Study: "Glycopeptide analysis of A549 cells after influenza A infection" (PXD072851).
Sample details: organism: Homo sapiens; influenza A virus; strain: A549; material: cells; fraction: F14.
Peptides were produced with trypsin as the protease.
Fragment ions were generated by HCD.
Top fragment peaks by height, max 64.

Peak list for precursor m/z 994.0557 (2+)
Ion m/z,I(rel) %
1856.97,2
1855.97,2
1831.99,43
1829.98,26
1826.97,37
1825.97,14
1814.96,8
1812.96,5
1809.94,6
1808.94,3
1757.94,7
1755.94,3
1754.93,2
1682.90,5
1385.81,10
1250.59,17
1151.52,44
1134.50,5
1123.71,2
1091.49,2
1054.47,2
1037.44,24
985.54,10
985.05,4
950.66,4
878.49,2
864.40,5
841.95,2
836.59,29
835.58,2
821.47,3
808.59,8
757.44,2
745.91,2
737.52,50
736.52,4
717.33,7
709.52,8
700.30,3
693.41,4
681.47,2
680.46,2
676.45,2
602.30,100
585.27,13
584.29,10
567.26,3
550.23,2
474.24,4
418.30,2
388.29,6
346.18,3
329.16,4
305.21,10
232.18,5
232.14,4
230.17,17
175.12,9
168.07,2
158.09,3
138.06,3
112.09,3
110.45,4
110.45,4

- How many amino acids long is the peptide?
  It contains 11 residues.

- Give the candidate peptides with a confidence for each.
    (+304.21)-K(+304.21)VPW(+3.99)FDQQNGR	90%

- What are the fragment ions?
  175.12,y1
232.14,y2
346.18,y3
474.24,y4
602.30,y5
717.33,y6
864.40,y7
1054.47,y8
1151.52,y9
1250.59,y10
737.52,b1
836.59,b2
1123.71,b4
1385.81,b6
693.41,b6++
757.44,b7++
821.47,b8++
878.49,b9++
158.09,y1-NH3
329.16,y3-NH3
585.27,y5-NH3
700.30,y6-NH3
1037.44,y8-NH3
1134.50,y9-NH3
567.26,y9-H2O++
709.52,a1
808.59,a2
985.05,p-H2O++
985.54,p-NH3++
550.23,internal-PW(+3.99)FD
112.09,R-NH3 immonium
305.21,whole tag

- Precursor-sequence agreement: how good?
  The m/z calculates to 994.0539, so the error is +1.8 ppm.

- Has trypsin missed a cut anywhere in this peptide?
  Cleavage was missed after K1, for a total of 1.

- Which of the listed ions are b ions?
  b1, b2, b4, b6, b7, b8 and b9.